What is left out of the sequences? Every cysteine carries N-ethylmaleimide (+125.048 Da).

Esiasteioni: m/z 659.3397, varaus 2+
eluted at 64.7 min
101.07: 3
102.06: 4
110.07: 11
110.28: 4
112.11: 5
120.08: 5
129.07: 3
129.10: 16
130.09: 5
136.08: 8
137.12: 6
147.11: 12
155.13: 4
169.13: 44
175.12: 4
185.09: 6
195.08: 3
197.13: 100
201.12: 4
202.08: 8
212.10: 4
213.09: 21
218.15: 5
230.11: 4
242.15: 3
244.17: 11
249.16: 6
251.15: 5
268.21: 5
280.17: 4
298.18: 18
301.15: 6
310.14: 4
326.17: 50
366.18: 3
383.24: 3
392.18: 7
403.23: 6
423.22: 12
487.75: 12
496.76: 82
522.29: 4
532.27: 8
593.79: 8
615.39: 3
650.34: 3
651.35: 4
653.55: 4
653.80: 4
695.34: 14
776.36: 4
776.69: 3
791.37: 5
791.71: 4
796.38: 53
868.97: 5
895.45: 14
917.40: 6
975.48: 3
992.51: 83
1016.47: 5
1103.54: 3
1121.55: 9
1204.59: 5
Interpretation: (+26)-IGEPVTYENAAK (75%)
Observed mass: 1316.665 Da
Explained peaks: 147.11 = y1, 218.15 = y2, 403.23 = y4, 532.27 = y5, 695.34 = y6, 796.38 = y7, 895.45 = y8, 992.51 = y9, 496.76 = y9(2+), 1121.55 = y10, 197.13 = b2, 326.17 = b3, 423.22 = b4, 522.29 = b5, 129.10 = y1-18, 130.09 = y1-17, 201.12 = y2-17, 975.48 = y9-17, 487.75 = y9-18(2+), 1103.54 = y10-18, 112.11 = a1, 169.13 = a2, 298.18 = a3, 650.34 = precursor-18(2+), 102.06 = imm E, 136.08 = imm Y

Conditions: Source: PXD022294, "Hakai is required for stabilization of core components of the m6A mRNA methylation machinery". The origin of the sample is Drosophila melanogaster. Recorded for this sample: strain: S2R+; material: cells; silac mix: Hakai knockdown (heavy) vs lacZ control knockdown (light), forward. Peptides were generated by digestion with trypsin. Peptides were fragmented with HCD and the spectra were recorded on Q Exactive Plus.